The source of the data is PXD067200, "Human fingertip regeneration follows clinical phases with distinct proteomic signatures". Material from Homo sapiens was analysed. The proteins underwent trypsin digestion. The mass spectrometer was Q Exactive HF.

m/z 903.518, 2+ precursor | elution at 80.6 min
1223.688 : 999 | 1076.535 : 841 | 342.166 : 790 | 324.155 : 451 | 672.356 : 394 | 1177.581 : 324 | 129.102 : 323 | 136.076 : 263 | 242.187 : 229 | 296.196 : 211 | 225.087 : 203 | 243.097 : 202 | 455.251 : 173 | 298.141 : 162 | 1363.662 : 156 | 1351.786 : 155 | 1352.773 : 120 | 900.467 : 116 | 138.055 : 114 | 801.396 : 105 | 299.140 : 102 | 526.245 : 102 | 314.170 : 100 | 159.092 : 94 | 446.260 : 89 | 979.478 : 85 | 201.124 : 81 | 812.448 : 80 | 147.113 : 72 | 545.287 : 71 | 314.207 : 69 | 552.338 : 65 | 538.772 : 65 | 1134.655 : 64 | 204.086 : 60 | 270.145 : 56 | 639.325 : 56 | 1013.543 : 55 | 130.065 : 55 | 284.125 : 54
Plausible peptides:
1. [Delta:H(2)C(2)]-DTVIKPLLVEPEGLEK, probability 0.80
2. anything else, probability 0.20
Fragment ions:
| m/z | ion |
|---|---|
| 147.113 | y1 |
| 446.260 | y4 |
| 672.356 | y6 |
| 801.396 | y7 |
| 900.467 | y8 |
| 1013.543 | y9 |
| 1223.688 | y11 |
| 1351.786 | y12 |
| 243.097 | b2 |
| 342.166 | b3 |
| 455.251 | b4 |
| 129.102 | y1-H2O |
| 225.087 | b2-H2O |
| 324.155 | b3-H2O |
| 314.170 | a3 |
| 201.124 | int. TV |
| 242.187 | int. IK |
| 284.125 | int. PEG |
| 296.196 | int. TVI-H2O |
| 314.207 | int. TVI |
| 552.338 | int. PLLVE |